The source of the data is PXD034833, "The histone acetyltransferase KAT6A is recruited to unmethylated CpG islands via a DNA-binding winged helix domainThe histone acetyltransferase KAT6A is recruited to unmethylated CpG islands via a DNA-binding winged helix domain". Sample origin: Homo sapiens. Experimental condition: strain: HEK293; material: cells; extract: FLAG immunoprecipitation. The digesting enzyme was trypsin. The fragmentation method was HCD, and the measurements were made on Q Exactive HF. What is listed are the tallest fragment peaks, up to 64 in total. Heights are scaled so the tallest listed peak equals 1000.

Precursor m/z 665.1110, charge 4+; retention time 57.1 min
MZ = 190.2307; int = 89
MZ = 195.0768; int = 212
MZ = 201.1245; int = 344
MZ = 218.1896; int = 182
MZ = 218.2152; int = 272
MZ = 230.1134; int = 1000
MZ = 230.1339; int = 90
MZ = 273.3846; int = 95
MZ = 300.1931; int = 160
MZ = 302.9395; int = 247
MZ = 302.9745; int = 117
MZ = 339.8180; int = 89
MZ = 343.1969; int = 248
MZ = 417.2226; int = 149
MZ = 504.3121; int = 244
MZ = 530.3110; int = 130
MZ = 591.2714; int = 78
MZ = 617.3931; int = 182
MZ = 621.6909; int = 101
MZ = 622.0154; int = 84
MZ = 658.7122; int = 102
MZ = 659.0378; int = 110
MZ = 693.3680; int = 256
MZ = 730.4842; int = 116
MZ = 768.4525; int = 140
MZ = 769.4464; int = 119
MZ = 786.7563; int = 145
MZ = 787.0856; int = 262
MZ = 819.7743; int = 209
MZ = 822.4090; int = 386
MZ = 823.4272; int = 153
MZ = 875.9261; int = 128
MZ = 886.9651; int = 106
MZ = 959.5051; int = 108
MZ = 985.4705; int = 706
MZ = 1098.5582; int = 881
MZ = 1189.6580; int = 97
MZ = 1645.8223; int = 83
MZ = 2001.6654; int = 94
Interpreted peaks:
504.3121: y(5)
617.3931: y(6)
730.4842: y(7)
886.9651: y(16)^2+
786.7563: y(22)^3+
819.7743: y(23)^3+
201.1245: b(2)
300.1931: b(3)
787.0856: y(22)^3+ isotope
Assignment: SLVLAEKGSPEDKDSEIELLTAGKK, 0.90
Mods: none | Theoretical neutral mass: 2656.4171 Da | Protein: Midasin (MDN1, Q9NU22) | Residues the ladder does not order: S1-L2, L4-S9, P10-E18, T21-K25